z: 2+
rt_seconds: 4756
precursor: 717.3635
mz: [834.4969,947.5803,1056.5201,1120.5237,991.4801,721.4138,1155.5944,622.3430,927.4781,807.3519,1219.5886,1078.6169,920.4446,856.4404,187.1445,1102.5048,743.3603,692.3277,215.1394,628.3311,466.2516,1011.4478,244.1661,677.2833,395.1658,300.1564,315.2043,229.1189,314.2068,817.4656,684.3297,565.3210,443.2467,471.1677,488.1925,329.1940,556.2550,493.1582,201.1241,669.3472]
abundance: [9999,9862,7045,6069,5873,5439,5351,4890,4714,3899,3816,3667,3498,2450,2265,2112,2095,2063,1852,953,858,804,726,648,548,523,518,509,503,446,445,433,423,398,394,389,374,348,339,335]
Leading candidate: TLVEALDTM[Oxidation]EAPK, high, 99%
Mods: oxidation on M9
Molecular formula: C61H104N14O23S
Calculated mass: 1432.7119 Da
Precursor mass error: +0.3 ppm
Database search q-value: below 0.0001
Protein match: Elongation factor 1-alpha (BN1205_013060, A0A0F7US18)
What each peak is: 1056.5201 y10-CH4SO; 1120.5237 y10; 991.4801 y9; 1155.5944 y11-CH4SO; 927.4781 y9-CH4SO; 807.3519 y7; 1219.5886 y11; 920.4446 y8; 856.4404 y8-CH4SO; 187.1445 a2; 1102.5048 y10-H2O; 743.3603 y7-CH4SO; 692.3277 y6; 215.1394 b2; 628.3311 y6-CH4SO; 244.1661 y2; 300.1564 int(VEA); 315.2043 y3; 314.2068 b3; 443.2467 b4; 493.1582 int(DTM[Oxidation]E)

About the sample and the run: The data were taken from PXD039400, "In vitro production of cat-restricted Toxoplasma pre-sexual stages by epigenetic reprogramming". Species listed for the study: Homo sapiens and Toxoplasma gondii RH. Experimental condition: strain: RH AP2XII-1 mAID / AP2XI-2 mAID; material: infected human foreskin fibroblast cells; genotype: AP2XII-1 and AP2XI-2 conditional double knockdown (auxin-inducible degron); treatment: indole-3-acetic acid (AP2 depletion); time: 48 h; medium: DMEM with 10% fetal bovine serum. Proteolytic enzyme: trypsin. Run on Q Exactive HF.